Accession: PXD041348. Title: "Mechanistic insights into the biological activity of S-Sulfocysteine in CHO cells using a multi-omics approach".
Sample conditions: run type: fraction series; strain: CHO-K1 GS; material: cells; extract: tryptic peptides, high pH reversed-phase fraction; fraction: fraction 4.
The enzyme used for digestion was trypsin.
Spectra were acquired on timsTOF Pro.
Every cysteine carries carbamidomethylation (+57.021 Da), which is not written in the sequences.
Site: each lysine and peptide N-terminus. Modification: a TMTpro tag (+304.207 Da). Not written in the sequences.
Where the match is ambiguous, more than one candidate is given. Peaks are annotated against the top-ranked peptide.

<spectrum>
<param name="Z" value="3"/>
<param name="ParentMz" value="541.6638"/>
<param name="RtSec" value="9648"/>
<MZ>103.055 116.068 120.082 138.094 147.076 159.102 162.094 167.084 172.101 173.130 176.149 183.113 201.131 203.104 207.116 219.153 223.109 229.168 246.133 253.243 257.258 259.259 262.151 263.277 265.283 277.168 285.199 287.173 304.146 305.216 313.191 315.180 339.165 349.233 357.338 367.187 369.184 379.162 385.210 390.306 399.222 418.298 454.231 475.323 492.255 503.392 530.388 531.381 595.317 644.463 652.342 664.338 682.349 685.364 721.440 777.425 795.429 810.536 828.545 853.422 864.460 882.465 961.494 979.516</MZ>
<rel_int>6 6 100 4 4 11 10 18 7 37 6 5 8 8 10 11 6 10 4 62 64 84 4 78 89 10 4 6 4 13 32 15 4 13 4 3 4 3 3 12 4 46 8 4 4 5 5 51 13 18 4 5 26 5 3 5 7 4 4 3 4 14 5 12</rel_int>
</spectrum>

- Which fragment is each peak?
  262.151	y2 +SR
595.317	y5 +SFV
682.349	y6 +S
795.429	y7 +L
882.465	y8 +S
979.516	y9 +P
418.298	b1 +I
531.381	b2 +L
644.463	b3 +L
828.545	b5 +PS
246.133	y4-NH3^2+
664.338	y6-H2O
777.425	y7-H2O
864.460	y8-H2O
810.536	b5-H2O
390.306	a1
120.082	F immonium

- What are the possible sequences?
  ILLPSLSSFVSR
Certainty: firm